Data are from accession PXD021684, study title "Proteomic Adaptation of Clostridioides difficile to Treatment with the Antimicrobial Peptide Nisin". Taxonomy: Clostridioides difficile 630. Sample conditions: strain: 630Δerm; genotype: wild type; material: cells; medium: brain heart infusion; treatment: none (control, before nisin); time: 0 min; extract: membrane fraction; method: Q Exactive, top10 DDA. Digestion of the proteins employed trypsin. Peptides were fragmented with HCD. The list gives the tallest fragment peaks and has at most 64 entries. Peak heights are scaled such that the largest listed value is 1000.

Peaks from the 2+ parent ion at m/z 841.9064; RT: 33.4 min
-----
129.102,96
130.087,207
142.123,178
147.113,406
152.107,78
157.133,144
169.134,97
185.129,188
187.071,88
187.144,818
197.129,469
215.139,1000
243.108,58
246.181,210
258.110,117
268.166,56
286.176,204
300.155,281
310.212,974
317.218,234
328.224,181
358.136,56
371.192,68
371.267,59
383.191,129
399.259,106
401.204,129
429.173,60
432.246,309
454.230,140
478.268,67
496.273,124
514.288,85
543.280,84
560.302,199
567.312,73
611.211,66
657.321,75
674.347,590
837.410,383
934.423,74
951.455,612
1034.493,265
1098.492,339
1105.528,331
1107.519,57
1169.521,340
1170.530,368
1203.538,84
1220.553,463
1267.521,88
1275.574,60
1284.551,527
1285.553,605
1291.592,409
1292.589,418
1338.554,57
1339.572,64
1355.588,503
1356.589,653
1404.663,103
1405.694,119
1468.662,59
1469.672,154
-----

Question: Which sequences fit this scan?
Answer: LTIADAM(+15.99)NYNQDAVK (prob. 99%)

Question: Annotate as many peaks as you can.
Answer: 129.102 [y1-H2O] | 130.087 [y1-NH3] | 147.113 [y1] | 157.133 [internal IA-CO] | 185.129 [internal IA] | 187.071 [internal AD] | 187.144 [a2] | 197.129 [b2-H2O] | 215.139 [b2] | 243.108 [internal NQ] | 246.181 [y2] | 258.110 [internal ADA] | 268.166 [internal TIA-H2O] | 286.176 [internal TIA] | 300.155 [internal IAD] | 310.212 [b3-H2O] | 317.218 [y3] | 328.224 [b3] | 358.136 [internal NQD] | 371.192 [internal IADA] | 371.267 [a4] | 399.259 [b4] | 401.204 [internal TIAD] | 429.173 [internal NQDA] | 432.246 [y4] | 496.273 [b5-H2O] | 514.288 [b5] | 543.280 [y5-NH3] | 560.302 [y5] | 567.312 [b6-H2O] | 657.321 [y6-NH3] | 674.347 [y6] | 837.410 [y7] | 934.423 [y8-NH3] | 951.455 [y8] | 1034.493 [y9-CH4SO] | 1098.492 [y9] | 1105.528 [y10-CH4SO] | 1169.521 [y10] | 1170.530 [y10 isotope] | 1220.553 [y11-CH4SO] | 1267.521 [y11-NH3] | 1284.551 [y11] | 1285.553 [y11 isotope] | 1291.592 [y12-CH4SO] | 1292.589 [y12-CH4SO isotope] | 1338.554 [y12-NH3] | 1355.588 [y12] | 1356.589 [y12 isotope] | 1468.662 [y13]

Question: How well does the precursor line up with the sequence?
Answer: The error is +0.1 ppm relative to the theoretical m/z of 841.9063.

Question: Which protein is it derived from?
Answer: Carbon starvation protein, CstA (cstA, Q182U0), residues 341 to 355.

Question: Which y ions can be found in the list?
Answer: y1, y2, y3, y4, y5, y6, y7, y8, y9, y10, y11, y12 and y13.